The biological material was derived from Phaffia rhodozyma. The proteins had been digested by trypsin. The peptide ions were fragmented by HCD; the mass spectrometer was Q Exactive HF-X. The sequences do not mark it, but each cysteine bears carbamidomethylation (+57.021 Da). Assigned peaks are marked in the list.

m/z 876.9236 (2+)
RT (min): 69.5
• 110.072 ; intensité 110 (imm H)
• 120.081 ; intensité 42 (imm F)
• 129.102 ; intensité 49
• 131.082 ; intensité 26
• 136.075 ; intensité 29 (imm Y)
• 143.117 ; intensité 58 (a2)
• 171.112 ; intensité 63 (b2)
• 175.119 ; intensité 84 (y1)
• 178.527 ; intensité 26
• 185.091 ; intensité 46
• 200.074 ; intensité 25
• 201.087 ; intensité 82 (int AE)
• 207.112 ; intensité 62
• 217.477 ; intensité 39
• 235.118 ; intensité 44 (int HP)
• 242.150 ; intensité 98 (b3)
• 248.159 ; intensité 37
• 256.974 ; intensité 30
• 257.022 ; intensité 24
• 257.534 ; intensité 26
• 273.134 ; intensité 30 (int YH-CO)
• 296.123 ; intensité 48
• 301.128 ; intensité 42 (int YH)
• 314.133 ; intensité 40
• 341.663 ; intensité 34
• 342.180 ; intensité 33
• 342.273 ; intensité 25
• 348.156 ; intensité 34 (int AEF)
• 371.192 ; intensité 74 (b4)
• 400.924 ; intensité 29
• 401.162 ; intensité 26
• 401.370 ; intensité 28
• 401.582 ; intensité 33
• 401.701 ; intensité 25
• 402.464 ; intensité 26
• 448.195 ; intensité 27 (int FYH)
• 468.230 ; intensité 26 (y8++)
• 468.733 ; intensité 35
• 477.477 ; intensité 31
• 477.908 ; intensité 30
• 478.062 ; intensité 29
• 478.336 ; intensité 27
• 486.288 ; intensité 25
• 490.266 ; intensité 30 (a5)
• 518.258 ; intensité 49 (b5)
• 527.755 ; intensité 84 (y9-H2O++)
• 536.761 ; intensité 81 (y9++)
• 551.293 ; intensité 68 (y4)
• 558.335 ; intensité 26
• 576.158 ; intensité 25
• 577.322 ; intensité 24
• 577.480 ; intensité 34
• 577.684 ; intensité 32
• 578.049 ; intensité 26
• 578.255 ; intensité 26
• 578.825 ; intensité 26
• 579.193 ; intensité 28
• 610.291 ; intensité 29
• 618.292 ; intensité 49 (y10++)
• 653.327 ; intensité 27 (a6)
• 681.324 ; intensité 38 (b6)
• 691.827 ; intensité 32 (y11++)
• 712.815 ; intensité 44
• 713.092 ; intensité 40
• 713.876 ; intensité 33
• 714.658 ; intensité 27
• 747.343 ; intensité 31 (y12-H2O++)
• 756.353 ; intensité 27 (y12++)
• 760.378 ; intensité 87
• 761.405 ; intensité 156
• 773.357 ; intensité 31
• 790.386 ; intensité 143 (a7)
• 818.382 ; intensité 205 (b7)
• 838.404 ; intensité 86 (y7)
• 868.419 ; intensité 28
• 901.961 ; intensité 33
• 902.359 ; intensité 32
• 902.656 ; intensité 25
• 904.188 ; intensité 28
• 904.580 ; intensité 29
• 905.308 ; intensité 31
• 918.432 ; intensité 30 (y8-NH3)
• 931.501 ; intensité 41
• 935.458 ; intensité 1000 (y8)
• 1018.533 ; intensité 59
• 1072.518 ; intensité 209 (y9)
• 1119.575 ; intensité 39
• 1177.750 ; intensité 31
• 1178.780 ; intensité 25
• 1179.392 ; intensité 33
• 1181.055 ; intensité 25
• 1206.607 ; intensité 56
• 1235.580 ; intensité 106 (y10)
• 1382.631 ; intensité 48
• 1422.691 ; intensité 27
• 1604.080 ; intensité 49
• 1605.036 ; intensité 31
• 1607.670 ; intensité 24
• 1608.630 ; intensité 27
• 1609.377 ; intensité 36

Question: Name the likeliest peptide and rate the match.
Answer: GLAEFYHPGTEYNVR, probability 99%

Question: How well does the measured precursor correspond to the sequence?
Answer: Taking 876.9206 as the calculated m/z, the error equals +3.4 ppm.

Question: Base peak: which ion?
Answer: The peak at m/z 935.458 comes from y8, that is, the last 8 residues (PGTEYNVR), charge 1+.